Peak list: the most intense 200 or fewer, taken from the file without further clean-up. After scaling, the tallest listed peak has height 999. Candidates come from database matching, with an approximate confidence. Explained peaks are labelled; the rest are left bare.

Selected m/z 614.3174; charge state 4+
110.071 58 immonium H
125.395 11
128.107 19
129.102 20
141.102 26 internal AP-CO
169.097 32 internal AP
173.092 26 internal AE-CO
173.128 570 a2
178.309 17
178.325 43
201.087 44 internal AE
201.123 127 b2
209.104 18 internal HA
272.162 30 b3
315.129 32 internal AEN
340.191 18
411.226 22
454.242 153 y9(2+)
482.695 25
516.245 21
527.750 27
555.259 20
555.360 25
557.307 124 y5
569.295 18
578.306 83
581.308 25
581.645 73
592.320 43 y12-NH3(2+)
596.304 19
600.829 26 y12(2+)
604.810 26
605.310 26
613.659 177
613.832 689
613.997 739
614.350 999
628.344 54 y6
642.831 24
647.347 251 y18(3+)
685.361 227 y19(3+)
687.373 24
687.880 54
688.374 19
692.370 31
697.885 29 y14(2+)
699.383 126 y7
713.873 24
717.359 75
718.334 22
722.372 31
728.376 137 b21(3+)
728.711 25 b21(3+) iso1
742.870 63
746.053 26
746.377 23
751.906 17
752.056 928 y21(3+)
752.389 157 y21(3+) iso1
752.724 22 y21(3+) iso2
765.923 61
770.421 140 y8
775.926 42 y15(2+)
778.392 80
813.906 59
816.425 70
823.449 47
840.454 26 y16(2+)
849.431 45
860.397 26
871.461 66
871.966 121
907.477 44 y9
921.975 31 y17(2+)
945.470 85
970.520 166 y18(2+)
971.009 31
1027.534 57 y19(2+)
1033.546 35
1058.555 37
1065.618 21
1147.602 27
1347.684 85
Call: SIAENPYERPPPPVHAAAPTSPR
Match confidence: confident
Formula: C109H168N32O33; Theoretical neutral mass: 2453.2452 Da; Precursor error: -1.9 ppm; Backbone bonds with an ion: 15 of 22; Protein: RHTO0S16e00804g1_1 (RHTO0S_16e00804g, A0A061BDQ1); Location: 238-260; Neutral mass: 2453.240 Da; Stretches of unproven order: S1-I2, P12-V14, P19-S21, P22-R23

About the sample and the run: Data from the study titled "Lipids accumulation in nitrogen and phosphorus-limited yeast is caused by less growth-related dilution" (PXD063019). Species in the dataset: Yarrowia lipolytica and Rhodotorula toruloides. Conditions of this sample: strain: IFO0880; material: cells; method: label-free data-dependent acquisition, Orbitrap Fusion Lumos. The proteins underwent trypsin digestion. The fragmentation method was HCD.